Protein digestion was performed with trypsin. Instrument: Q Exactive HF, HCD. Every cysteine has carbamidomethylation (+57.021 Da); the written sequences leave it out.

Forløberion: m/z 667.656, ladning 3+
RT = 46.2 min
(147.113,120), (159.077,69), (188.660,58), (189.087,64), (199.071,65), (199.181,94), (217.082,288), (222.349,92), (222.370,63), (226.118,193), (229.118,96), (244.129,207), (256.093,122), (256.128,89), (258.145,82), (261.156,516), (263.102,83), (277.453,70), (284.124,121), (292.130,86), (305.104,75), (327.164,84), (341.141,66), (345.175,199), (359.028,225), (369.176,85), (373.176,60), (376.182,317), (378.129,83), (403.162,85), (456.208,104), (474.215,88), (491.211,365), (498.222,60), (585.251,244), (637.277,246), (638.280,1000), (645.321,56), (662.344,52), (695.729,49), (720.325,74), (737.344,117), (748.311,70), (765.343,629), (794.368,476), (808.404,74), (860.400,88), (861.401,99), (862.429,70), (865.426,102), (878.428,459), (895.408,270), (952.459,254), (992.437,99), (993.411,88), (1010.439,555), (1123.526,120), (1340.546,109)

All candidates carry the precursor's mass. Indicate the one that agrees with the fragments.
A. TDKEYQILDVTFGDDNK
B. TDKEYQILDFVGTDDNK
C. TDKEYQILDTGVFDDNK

Selected: C, TDKEYQILDTGVFDDNK.

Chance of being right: 99%
What each peak is: y1+ 147.113; int. TG 159.077; a2+ 189.087; b2-H2O+ 199.071; b2+ 217.082; int. LD 229.118; y2-NH3+ 244.129; int. KE 258.145; y2+ 261.156; int. FD 263.102; int. YQ 292.130; b3-H2O+ 327.164; b3+ 345.175; y6++ 369.176; y3+ 376.182; int. FDD 378.129; b4-H2O+ 456.208; b4+ 474.215; y4+ 491.211; b5+ 637.277; y5+ 638.280; y6-NH3+ 720.325; y6+ 737.344; b6-NH3+ 748.311; b6+ 765.343; y7+ 794.368; b7-H2O+ 860.400; b7-NH3+ 861.401; b7+ 878.428; y8+ 895.408; y9-H2O+ 992.437; y9-NH3+ 993.411; y9+ 1010.439; y10+ 1123.526